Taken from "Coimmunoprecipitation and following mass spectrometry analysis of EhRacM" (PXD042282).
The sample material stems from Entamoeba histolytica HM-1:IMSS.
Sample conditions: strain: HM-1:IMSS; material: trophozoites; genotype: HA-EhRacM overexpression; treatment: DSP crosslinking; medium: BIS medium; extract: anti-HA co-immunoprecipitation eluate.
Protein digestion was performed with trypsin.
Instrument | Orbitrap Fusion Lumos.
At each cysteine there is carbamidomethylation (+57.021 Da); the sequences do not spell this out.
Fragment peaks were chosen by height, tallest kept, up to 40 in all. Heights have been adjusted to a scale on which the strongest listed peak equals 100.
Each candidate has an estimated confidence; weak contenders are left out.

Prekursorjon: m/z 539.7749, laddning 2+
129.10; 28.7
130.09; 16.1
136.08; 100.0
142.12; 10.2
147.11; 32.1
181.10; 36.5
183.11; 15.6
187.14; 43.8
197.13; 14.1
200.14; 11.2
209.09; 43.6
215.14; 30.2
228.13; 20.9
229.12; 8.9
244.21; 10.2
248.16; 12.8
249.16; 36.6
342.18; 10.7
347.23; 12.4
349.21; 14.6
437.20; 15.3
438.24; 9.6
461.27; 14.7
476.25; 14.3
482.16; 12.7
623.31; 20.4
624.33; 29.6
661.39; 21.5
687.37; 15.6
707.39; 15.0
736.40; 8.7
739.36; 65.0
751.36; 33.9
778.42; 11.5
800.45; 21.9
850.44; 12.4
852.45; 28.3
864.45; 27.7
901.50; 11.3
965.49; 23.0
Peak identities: [(147.11, "y1 +K"), (347.23, "y3 +SL"), (461.27, "y4 +N"), (624.33, "y5 +Y"), (739.36, "y6 +D"), (852.45, "y7 +I"), (129.10, "y1-H2O"), (130.09, "y1-NH3"), (209.09, "b2-H2O"), (437.20, "b4-H2O"), (136.08, "imm. Y")]
Match: EPIDYNSLK [very high, 99%]
Modified residues: none; Molecular formula: C48H75N11O17; Theoretical neutral mass: 1077.5342 Da; Error: +0.9 ppm; Bonds covered: 6 of 8; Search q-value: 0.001; Measured neutral mass: 1077.535 Da